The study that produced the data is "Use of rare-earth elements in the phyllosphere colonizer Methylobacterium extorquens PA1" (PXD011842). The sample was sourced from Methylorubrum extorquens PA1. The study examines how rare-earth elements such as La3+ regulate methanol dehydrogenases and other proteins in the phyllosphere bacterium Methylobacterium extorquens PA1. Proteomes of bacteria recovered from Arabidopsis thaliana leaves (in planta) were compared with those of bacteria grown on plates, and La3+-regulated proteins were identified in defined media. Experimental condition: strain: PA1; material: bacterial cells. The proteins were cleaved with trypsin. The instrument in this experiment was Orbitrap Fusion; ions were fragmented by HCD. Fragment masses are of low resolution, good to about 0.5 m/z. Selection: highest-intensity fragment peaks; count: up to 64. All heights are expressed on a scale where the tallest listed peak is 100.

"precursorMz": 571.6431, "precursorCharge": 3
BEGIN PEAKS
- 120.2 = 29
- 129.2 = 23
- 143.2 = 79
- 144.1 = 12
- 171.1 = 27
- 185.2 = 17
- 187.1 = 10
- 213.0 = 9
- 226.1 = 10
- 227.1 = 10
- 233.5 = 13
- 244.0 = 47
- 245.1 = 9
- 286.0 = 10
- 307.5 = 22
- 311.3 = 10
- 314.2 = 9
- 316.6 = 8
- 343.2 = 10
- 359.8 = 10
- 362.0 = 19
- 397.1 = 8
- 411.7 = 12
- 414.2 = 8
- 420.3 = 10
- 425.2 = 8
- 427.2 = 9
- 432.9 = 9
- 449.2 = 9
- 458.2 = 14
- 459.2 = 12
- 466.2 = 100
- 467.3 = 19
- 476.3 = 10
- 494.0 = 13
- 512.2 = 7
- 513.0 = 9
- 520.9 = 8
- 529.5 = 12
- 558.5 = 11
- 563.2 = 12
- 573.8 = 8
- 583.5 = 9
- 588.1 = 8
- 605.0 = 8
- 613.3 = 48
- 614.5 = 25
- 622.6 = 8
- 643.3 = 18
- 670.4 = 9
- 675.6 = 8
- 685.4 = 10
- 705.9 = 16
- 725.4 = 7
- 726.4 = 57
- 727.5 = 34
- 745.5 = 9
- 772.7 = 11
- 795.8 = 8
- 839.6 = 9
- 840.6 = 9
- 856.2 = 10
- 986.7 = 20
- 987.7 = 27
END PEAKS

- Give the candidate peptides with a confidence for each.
  GLDQVDVFILFPHGR (99%)

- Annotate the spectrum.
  {"immonium F": 120.2, "a2": 143.2, "b2": 171.1, "y3(2+)": 185.2, "b3": 286.0, "b4-17": 397.1, "b4": 414.2, "y7(2+)": 420.3, "y4-17": 449.2, "y4": 466.2, "y4 isotope": 467.3, "y8(2+)": 494.0, "y5": 613.3, "y5 isotope": 614.5, "y6": 726.4, "y7": 839.6, "y8": 986.7, "b9": 987.7}

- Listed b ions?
  b2, b3, b4 and b9.

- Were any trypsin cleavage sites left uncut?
  It has none.

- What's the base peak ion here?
  m/z 466.2 is y4: the last 4 residues (PHGR), charge 1+.